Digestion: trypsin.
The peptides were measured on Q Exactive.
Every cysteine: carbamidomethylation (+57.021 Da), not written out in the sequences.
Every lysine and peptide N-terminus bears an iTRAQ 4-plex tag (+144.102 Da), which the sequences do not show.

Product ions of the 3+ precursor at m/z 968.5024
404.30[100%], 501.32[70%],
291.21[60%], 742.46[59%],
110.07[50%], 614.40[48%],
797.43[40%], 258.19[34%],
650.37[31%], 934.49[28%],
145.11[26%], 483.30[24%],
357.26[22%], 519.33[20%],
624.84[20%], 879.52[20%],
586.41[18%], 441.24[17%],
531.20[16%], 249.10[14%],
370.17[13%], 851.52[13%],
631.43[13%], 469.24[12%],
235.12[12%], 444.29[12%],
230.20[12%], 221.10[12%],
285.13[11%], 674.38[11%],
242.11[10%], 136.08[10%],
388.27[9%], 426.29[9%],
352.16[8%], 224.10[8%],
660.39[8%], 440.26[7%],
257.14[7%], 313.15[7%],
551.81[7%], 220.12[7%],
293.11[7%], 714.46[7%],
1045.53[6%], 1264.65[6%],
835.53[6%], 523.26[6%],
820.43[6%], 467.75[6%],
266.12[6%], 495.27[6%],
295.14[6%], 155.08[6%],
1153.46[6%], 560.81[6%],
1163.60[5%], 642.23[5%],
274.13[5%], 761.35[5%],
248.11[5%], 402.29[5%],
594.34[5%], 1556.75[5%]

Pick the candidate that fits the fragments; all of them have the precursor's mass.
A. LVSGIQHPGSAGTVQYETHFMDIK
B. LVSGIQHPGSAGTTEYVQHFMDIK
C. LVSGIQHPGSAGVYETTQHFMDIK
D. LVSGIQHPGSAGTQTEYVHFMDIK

The answer is C. Per candidate, the matched b and y ions number 17 for A, 17 for B, 22 for C and 17 for D.

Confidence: 99%
Fragment annotation: 110.07 (Imm-H), 136.08 (Imm-Y), 145.11 (whole tag), 155.08 (PG internal), 224.10 (PGS-H2O internal), 230.20 (a1+), 235.12 (HP internal), 242.11 (PGS internal), 257.14 (HF-CO internal), 258.19 (b1+), 266.12 (QH internal), 285.13 (HF internal), 291.21 (y1+), 293.11 (YE internal), 313.15 (PGSA internal), 357.26 (b2+), 370.17 (PGSAG internal), 404.30 (y2+), 426.29 (b3-H2O+), 440.26 (b7++), 444.29 (b3+), 467.75 (y6++), 469.24 (PGSAGV internal), 483.30 (b4-H2O+), 501.32 (b4+), 519.33 (y3+), 523.26 (y7-NH3++), 531.20 (HFMD internal), 551.81 (b10-H2O++), 560.81 (b10++), 586.41 (a5+), 614.40 (b5+), 624.84 (b12++), 650.37 (y4+), 674.38 (b13++), 714.46 (a6+), 742.46 (b6+), 797.43 (y5+), 820.43 (b15++), 851.52 (a7+), 879.52 (b7+), 934.49 (y6+), 1045.53 (y7-NH3+), 1163.60 (y8+), 1264.65 (y9+), 1556.75 (y11+)